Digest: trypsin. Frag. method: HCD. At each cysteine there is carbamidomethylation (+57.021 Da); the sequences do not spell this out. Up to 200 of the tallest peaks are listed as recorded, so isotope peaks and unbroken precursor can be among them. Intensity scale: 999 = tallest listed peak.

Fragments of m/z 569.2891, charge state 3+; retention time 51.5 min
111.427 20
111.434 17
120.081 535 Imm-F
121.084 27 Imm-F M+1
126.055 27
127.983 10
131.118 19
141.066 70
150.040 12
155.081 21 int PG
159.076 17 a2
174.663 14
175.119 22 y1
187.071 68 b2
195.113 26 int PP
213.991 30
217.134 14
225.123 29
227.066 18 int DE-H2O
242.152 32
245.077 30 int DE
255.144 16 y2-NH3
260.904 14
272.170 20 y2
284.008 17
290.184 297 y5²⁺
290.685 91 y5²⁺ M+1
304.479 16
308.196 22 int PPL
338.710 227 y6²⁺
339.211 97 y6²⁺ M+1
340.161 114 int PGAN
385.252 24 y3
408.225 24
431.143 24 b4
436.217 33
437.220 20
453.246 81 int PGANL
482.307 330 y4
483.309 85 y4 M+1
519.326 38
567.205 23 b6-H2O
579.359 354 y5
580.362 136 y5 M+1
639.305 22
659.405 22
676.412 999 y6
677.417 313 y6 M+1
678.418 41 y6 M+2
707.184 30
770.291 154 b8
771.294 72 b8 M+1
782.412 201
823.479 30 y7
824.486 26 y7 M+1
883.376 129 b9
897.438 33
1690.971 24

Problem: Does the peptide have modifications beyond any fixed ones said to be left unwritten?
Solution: No, none to report.

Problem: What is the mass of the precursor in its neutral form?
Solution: M = (m/z − 1.00728) × 3 = 1704.845 Da.

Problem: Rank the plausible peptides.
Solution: ADEDPGANLFPPPLPR (0.99)